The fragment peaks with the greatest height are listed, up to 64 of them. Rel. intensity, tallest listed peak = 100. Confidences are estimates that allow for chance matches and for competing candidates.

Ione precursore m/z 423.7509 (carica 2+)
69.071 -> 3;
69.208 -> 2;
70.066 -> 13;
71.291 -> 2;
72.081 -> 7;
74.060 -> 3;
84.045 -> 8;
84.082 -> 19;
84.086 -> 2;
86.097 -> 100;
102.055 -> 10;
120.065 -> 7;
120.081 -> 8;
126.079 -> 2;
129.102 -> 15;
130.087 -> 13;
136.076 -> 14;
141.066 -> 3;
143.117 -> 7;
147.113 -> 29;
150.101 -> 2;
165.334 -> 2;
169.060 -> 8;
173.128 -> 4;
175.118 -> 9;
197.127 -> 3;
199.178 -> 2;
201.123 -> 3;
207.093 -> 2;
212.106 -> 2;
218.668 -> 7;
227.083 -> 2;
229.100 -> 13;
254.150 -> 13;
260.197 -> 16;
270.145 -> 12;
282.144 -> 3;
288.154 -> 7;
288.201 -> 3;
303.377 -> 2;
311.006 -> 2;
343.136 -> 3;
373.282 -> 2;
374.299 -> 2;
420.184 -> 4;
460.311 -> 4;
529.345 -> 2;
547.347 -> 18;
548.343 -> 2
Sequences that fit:
1. (ac)-EKSSILK (high, 99%)
Modified residues: acetylation on the N-terminus; Molecular formula: C37H67N9O13; Theoretical neutral mass: 845.4858 Da; Explained intensity: 67%; Bond coverage: 5 of 6; Order not fixed by the main ion series: E1-K2
Ion assignments:
69.071 -> 3 "unassigned";
69.208 -> 2 "unassigned";
70.066 -> 13 "unassigned";
71.291 -> 2 "unassigned";
72.081 -> 7 "unassigned";
74.060 -> 3 "unassigned";
84.045 -> 8 "immonium E-H2O";
84.082 -> 19 "immonium K-NH3";
84.086 -> 2 "unassigned";
86.097 -> 100 "immonium L/I";
102.055 -> 10 "immonium E";
120.065 -> 7 "unassigned";
120.081 -> 8 "unassigned";
126.079 -> 2 "unassigned";
129.102 -> 15 "y1-H2O";
130.087 -> 13 "y1-NH3";
136.076 -> 14 "unassigned";
141.066 -> 3 "unassigned";
143.117 -> 7 "unassigned";
147.113 -> 29 "y1";
150.101 -> 2 "unassigned";
165.334 -> 2 "unassigned";
169.060 -> 8 "unassigned";
173.128 -> 4 "internal-SI-CO";
175.118 -> 9 "unassigned";
197.127 -> 3 "unassigned";
199.178 -> 2 "unassigned";
201.123 -> 3 "internal-SI";
207.093 -> 2 "unassigned";
212.106 -> 2 "unassigned";
218.668 -> 7 "unassigned";
227.083 -> 2 "unassigned";
229.100 -> 13 "b4-NH3++";
254.150 -> 13 "unassigned";
260.197 -> 16 "y2";
270.145 -> 12 "internal-SSI-H2O";
282.144 -> 3 "b2-H2O";
288.154 -> 7 "internal-SSI";
288.201 -> 3 "unassigned";
303.377 -> 2 "unassigned";
311.006 -> 2 "unassigned";
343.136 -> 3 "unassigned";
373.282 -> 2 "y3";
374.299 -> 2 "unassigned";
420.184 -> 4 "unassigned";
460.311 -> 4 "y4";
529.345 -> 2 "y5-H2O";
547.347 -> 18 "y5";
548.343 -> 2 "y5 isotope"

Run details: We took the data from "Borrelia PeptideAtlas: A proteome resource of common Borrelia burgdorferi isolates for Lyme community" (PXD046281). Species: Borreliella burgdorferi. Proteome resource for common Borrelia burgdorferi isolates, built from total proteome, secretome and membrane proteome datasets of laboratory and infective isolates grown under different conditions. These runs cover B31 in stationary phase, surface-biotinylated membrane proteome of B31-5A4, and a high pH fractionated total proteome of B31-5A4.